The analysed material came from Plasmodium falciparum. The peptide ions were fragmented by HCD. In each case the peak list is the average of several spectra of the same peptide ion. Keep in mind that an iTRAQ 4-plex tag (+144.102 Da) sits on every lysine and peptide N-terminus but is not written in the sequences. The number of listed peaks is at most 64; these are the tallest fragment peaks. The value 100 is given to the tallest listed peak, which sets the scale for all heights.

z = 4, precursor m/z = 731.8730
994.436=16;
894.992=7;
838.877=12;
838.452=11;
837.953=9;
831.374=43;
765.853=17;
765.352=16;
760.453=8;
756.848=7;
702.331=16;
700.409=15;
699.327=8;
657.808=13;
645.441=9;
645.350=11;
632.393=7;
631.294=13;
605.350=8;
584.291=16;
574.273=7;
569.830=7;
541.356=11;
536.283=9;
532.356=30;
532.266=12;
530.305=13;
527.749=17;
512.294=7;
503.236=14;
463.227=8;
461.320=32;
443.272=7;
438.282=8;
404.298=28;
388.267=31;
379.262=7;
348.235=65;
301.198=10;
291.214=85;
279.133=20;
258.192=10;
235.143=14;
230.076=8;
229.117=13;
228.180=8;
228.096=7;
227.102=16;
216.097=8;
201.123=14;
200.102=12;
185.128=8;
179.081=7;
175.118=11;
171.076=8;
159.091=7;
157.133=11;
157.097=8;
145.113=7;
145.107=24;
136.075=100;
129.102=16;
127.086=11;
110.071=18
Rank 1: EVVSNHDELM(ox)TNFFAQADALAIGK, strong, 90%
PTMs: oxidation on M10 | Calculated mass: 2923.4629 Da | Intensity explained: 34% | Bonds covered: 10 of 23 | Stretches of unproven order: E1-D7, T11-N12, F13-A19
Identified fragments: 291.214 y1; 348.235 y2; 461.320 y3; 532.356 y4; 645.441 y5; 463.227 b7^2; 527.749 b8^2; 584.291 b9^2; 657.808 b10^2; 765.352 b12^2; 699.327 b11-H2O^2; 110.071 immonium H; 145.107 cleaved tag; 765.853 b12^2 13C